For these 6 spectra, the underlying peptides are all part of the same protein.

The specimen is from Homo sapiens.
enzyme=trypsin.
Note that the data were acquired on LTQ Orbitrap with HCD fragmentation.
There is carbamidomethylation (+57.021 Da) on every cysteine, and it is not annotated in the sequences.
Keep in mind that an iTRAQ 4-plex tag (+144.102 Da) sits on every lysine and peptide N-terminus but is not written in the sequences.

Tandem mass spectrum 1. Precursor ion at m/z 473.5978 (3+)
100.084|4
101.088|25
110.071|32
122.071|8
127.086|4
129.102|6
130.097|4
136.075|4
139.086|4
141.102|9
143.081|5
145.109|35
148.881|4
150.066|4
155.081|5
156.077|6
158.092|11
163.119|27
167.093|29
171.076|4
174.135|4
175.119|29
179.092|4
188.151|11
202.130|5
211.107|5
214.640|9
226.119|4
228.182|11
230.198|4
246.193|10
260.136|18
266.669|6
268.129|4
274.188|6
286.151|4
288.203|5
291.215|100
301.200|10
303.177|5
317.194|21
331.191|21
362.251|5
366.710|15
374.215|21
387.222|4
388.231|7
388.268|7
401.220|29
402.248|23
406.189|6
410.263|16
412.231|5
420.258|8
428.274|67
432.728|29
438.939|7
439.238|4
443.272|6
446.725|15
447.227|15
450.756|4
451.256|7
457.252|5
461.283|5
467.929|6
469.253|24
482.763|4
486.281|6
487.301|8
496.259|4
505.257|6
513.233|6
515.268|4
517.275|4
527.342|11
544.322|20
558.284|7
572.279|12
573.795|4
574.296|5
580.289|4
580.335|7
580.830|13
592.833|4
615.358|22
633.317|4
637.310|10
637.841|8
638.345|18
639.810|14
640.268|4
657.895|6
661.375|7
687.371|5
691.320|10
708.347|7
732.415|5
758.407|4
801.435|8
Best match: DKEACVHK - high
Peak labels:
291.22  y1
428.27  y2
214.64  y2^2
527.34  y3
687.37  y4
758.41  y5
387.22  y7^3
260.14  b1
266.67  b2^2
661.38  b3
331.19  b3^2
732.42  b4
366.71  b4^2
446.73  b5^2
496.26  b6^2
274.19  y1-17
410.26  y2-18
633.32  int KEAC
110.07  imm H
145.11  tag ion
447.23  b5^2 M+1

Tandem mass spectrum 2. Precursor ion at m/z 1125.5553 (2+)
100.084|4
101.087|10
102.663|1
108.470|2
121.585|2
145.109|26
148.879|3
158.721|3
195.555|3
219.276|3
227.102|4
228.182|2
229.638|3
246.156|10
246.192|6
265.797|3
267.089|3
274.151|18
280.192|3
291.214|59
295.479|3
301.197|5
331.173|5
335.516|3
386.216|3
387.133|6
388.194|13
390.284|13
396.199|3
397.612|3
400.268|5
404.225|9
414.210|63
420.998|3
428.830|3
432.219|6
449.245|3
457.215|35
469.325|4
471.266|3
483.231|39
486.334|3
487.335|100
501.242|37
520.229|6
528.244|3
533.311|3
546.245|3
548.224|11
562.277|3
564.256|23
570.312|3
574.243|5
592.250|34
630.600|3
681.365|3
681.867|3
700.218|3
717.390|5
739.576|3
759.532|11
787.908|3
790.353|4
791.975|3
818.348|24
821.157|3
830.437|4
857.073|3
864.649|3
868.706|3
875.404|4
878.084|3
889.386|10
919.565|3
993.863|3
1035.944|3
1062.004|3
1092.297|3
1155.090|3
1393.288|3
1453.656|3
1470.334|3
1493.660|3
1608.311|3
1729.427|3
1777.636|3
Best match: EGTCPEAPTDECKPVK - high
Peak labels:
291.21  y1
390.28  y2
487.34  y3
759.53  y4
919.57  y5
681.37  y9^2
274.15  b1
331.17  b2
432.22  b3
592.25  b4
818.35  b6
889.39  b7
469.33  y3-18
414.21  b3-18
574.24  b4-18
246.16  a1
404.23  a3
564.26  a4
790.35  a6
227.10  int PE
387.13  int CPE
562.28  int ECK
875.40  int PTDECK
145.11  tag ion
681.87  y9^2 M+1

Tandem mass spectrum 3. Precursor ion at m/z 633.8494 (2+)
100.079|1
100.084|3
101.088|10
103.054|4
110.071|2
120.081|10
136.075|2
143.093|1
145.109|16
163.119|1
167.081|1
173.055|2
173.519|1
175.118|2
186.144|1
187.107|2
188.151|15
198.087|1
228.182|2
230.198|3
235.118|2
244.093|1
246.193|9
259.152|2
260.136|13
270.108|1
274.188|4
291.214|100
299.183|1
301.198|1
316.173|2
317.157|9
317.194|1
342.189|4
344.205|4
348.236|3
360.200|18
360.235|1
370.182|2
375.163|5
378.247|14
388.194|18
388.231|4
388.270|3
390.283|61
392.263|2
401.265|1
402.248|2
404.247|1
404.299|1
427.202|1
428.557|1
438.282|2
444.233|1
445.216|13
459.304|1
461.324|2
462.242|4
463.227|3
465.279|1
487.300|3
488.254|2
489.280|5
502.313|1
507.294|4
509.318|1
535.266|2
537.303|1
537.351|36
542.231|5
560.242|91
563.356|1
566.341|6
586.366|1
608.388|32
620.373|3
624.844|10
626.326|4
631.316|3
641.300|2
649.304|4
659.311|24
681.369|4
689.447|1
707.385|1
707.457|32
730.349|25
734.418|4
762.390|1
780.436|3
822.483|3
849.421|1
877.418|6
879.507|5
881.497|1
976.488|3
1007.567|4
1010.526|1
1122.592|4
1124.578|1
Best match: DGAGDVAFVK - high
Peak labels:
291.21  y1
390.28  y2
537.35  y3
608.39  y4
707.46  y5
822.48  y6
879.51  y7
1007.57  y9
260.14  b1
317.16  b2
388.19  b3
445.22  b4
560.24  b5
659.31  b6
730.35  b7
877.42  b8
976.49  b9
274.19  y1-17
370.18  b3-18
427.20  b4-18
542.23  b5-18
641.30  b6-18
360.20  a3
631.32  a6
849.42  a8
624.84  parent-18^2
173.06  int GD
244.09  int AGD
120.08  imm F
145.11  tag ion

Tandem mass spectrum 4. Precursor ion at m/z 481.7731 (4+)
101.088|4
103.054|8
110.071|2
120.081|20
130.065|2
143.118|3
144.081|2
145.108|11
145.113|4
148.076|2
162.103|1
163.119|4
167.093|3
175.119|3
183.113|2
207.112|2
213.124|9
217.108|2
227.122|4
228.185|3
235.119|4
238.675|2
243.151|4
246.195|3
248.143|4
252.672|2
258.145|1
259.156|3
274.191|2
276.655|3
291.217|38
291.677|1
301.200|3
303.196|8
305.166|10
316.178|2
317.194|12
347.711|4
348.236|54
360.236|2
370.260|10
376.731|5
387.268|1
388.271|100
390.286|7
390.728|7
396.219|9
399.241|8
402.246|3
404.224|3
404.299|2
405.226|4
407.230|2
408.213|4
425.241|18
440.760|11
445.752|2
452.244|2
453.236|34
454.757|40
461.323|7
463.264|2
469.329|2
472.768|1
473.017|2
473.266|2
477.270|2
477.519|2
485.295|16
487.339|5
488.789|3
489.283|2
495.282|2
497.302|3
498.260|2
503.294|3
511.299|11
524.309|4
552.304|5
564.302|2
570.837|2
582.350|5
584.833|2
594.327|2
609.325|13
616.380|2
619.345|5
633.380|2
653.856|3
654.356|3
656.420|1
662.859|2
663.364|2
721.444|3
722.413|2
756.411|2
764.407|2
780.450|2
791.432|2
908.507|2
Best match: SKEFQLFSSPHGK - high
Peak labels:
291.22  y1
348.24  y2
485.30  y3
243.15  y3^2
582.35  y4
291.68  y4^2
756.41  y6
452.24  y7^2
252.67  b2^2
633.38  b3
317.19  b3^2
780.45  b4
390.73  b4^2
908.51  b5
454.76  b5^2
511.30  b6^2
584.83  b7^2
274.19  y1-17
564.30  y9-17^2
445.75  b5-18^2
619.35  b8-18^2
662.86  b9-18^2
477.27  parent-18^4
477.52  parent-17^4
110.07  imm H
120.08  imm F
145.11  tag ion
663.36  b9-18^2 M+1

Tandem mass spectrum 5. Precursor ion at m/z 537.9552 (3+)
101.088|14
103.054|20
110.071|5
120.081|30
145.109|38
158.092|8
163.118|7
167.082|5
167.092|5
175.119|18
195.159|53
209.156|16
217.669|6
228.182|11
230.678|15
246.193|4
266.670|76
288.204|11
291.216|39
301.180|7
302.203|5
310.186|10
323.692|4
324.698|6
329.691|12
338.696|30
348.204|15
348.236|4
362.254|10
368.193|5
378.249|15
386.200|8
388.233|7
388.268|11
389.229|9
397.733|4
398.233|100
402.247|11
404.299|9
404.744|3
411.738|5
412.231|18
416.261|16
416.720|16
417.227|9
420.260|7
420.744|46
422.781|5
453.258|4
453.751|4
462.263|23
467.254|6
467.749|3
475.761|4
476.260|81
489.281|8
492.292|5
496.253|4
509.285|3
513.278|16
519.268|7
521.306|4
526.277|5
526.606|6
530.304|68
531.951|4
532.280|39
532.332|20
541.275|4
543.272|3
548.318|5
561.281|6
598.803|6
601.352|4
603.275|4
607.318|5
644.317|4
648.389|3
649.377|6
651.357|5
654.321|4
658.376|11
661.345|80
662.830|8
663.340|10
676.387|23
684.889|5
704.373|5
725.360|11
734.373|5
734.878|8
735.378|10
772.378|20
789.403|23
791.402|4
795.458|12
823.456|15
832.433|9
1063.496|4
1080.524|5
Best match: KDSGFQMNQLR - high
Peak labels:
175.12  y1
288.20  y2
416.26  y3
530.30  y4
661.35  y5
789.40  y6
1080.52  y9
209.16  b1^2
532.33  b2
266.67  b2^2
310.19  b3^2
676.39  b4
338.70  b4^2
823.46  b5
412.23  b5^2
476.26  b6^2
598.80  b8^2
662.83  b9^2
158.09  y1-17
513.28  y4-17
644.32  y5-17
772.38  y6-17
1063.50  y9-17
601.35  b3-18
301.18  b3-18^2
658.38  b4-18
329.69  b4-18^2
467.25  b6-18^2
467.75  b6-17^2
654.32  b9-17^2
648.39  a4
795.46  a5
531.95  parent-18^3
532.28  parent-17^3
120.08  imm F
145.11  tag ion

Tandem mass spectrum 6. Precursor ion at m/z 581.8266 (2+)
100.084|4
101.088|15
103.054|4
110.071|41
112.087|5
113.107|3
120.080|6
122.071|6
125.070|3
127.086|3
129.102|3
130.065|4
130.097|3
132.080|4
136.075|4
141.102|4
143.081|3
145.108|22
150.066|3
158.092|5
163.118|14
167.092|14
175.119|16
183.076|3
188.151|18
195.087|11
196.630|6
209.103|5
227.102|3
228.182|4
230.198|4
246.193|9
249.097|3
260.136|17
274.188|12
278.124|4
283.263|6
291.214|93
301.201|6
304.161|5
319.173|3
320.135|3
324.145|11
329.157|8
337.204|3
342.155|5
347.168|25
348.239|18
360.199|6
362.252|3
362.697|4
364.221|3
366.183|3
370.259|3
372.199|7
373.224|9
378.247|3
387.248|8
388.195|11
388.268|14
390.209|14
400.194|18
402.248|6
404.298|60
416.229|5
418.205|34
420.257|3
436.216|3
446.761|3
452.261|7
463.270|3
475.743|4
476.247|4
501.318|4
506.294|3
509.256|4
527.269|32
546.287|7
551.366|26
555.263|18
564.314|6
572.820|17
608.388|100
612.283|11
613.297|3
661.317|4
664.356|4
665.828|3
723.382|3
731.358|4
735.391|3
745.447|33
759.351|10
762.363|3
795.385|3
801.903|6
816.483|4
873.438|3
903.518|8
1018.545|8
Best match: DSAHGFLK - high
Peak labels:
291.21  y1
404.30  y2
551.37  y3
608.39  y4
745.45  y5
373.22  y5^2
816.48  y6
903.52  y7
452.26  y7^2
260.14  b1
347.17  b2
418.21  b3
555.26  b4
612.28  b5
759.35  b6
274.19  y1-17
329.16  b2-18
400.19  b3-18
319.17  a2
390.21  a3
527.27  a4
731.36  a6
572.82  parent-18^2
167.09  int HG-28
195.09  int HG
209.10  int AH
342.16  int HGF
110.07  imm H
120.08  imm F
145.11  tag ion

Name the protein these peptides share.
Serotransferrin (TF, P02787).

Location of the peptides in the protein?
KDSGFQMNQLR (122-132), DGAGDVAFVK (216-225), SKEFQLFSSPHGK (298-310), DSAHGFLK (316-323), EGTCPEAPTDECKPVK (347-362), DKEACVHK (611-618).

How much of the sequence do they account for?
A total of 66 of 698 residues (9%).